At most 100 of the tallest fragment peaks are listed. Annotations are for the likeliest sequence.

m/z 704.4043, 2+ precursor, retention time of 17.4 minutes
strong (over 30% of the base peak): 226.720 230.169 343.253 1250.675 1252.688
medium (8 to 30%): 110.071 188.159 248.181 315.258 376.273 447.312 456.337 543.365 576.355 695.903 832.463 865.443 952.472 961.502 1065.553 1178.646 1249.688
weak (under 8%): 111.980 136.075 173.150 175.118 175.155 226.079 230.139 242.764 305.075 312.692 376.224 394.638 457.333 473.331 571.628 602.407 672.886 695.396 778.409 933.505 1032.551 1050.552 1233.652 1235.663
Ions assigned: 376.27 = y1, 447.31 = y2, 576.36 = y3, 778.41 = y5, 865.44 = y6, 952.47 = y7, 1065.55 = y8, 343.25 = b1, 456.34 = b2, 543.37 = b3, 832.46 = b6, 961.50 = b7, 1032.55 = b8, 315.26 = a1, 933.51 = a7, 695.40 = p-H2O++, 695.90 = p-NH3++, 230.17 = intact tag, 457.33 = b2 M+1
Candidate: (+229.16)-LLSSSDEAK(+229.16)
Confidence: 99%
Elemental formula: C55[13C]8H108N12[15N]2O21; Precursor mass error: -5.8 ppm; Bond coverage: 7 of 8; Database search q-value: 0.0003; From protein: Putative ankyrin (At2g03430, Q9ZQ79); Residues: 65-73; Measured neutral mass: 1406.794 Da

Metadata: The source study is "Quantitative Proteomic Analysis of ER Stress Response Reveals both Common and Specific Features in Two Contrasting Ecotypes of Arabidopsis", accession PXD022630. Derived from Arabidopsis thaliana. Sample details: material: whole seedlings. Protease used: trypsin. These are HCD spectra acquired on Q Exactive.